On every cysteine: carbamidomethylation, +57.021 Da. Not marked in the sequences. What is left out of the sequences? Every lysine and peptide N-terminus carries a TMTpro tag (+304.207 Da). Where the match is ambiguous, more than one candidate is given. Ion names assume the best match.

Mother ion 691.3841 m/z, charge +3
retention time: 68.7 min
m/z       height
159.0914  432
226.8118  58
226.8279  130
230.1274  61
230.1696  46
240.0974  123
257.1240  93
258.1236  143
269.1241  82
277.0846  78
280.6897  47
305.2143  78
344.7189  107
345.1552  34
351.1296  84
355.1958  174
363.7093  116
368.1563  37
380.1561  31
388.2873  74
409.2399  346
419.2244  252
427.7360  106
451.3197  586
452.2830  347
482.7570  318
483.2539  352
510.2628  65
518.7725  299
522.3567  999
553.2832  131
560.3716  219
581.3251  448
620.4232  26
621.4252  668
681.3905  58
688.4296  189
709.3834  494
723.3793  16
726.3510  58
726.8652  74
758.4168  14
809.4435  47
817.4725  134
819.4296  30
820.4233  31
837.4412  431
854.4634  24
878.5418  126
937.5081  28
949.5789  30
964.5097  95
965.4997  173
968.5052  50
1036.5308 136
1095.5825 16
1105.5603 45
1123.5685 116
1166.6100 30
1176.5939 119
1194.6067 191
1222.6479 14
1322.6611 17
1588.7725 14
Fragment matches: 451.3197 (y1 +K), 522.3567 (y2 +A), 621.4252 (y3 +V), 878.5418 (y5 +WA), 949.5789 (y6 +A), 452.2830 (b1 +F), 581.3251 (b2 +E), 709.3834 (b3 +Q), 837.4412 (b4 +Q), 965.4997 (b5 +Q), 1036.5308 (b6 +A), 1123.5685 (b7 +S), 1194.6067 (b8 +A), 819.4296 (b4-H2O), 820.4233 (b4-NH3), 1105.5603 (b7-H2O), 1176.5939 (b8-H2O), 681.3905 (a3), 809.4435 (a4), 937.5081 (a5), 1166.6100 (a8), 230.1274 (int. AW-CO), 257.1240 (int. QQ), 258.1236 (int. AW), 345.1552 (int. SAW), 159.0914 (imm(W)), 305.2143 (tag ion)
Match: FEQQQASAWAVAK (99%)
Mods: only the fixed ones
Molecular formula: C82[13C]14H148N20[15N]4O26
Precursor mass error: -2.1 ppm
Species: Bdellovibrio bacteriovorus
Order not shown by the fragments: W9-A10

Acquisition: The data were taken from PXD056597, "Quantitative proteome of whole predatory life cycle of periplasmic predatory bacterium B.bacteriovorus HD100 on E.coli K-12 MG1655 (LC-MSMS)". The material is from Bdellovibrio bacteriovorus HD100. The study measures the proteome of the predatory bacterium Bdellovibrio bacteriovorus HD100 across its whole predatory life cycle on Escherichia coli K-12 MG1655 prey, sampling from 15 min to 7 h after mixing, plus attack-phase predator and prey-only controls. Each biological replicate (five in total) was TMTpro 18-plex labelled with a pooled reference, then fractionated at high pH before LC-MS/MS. The protein sample was treated with trypsin for digestion. MS used: Orbitrap Fusion Lumos.